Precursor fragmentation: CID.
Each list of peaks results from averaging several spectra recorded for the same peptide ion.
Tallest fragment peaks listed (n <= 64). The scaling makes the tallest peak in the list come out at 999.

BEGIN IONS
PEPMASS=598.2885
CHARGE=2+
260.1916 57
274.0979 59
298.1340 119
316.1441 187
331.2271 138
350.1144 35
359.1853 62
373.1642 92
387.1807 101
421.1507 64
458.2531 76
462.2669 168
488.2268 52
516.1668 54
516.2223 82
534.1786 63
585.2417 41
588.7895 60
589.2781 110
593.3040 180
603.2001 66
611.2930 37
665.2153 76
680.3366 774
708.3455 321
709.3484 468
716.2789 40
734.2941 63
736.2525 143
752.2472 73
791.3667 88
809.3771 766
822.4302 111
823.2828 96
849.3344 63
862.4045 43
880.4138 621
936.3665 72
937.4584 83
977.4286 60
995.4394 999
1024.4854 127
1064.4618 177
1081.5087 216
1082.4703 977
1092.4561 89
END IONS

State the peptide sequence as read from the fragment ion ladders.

At charge 2+, a precursor m/z of 598.2885 gives a neutral mass of 1194.562 Da.

The y ladder begins at 19.018 (water plus a proton) and is read from the C-terminus:
y2 260.1916: +241.1738 = maybe K + L/I; order not shown
y3 331.2271: +71.0355 = A
y4 462.2669: +131.0398 = M
y5 593.3040: +131.0371 = M
y6 680.3366: +87.0326 = S
y7 809.3771: +129.0405 = E
y8 880.4138: +71.0367 = A
y9 995.4394: +115.0256 = D
y10 1082.4703: +87.0309 = S
The whole peptide (MH+) lies 113.10 above the last y ion, matching L/I

The b-ion series, read from the N-terminus, with a start of 1.007 (one proton):
b ion 316.1441: +315.1368 = maybe E + W; order not shown
b ion 387.1807: +71.0366 = A
b ion 516.2223: +129.0416 = E
b ion 734.2941: +218.0718 = maybe A + M(+15.99), or M + S; order not shown
b ion 936.3665: +202.0724 = maybe A + M, or C + V, or D + S; order not shown
Delta mass, final b ion to full peptide (MH+ minus water): 241.19 = maybe K + L/I; order not shown

From these steps alone: LSDAESMMA(241.1738 Da). L stands for leucine or isoleucine, which have the same mass.

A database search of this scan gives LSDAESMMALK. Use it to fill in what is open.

241.1738 Da is LK, whose residues add up to 241.179.
The whole peptide comes to 1194.562 Da, against 1194.562 measured.

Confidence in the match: confident
Identified fragments: [(260.1916, "y2"), (331.2271, "y3"), (462.2669, "y4"), (593.3040, "y5"), (680.3366, "y6"), (809.3771, "y7"), (880.4138, "y8"), (995.4394, "y9"), (1082.4703, "y10"), (316.1441, "b3"), (387.1807, "b4"), (516.2223, "b5"), (734.2941, "b7"), (936.3665, "b9"), (791.3667, "y7-H2O"), (862.4045, "y8-H2O"), (977.4286, "y9-H2O"), (1064.4618, "y10-H2O"), (298.1340, "b3-H2O"), (585.2417, "b6-H2O"), (716.2789, "b7-H2O"), (359.1853, "a4"), (488.2268, "a5"), (589.2781, "parent-H2O^2+"), (274.0979, "int. SDA"), (350.1144, "int. SMM"), (421.1507, "int. SMMA")]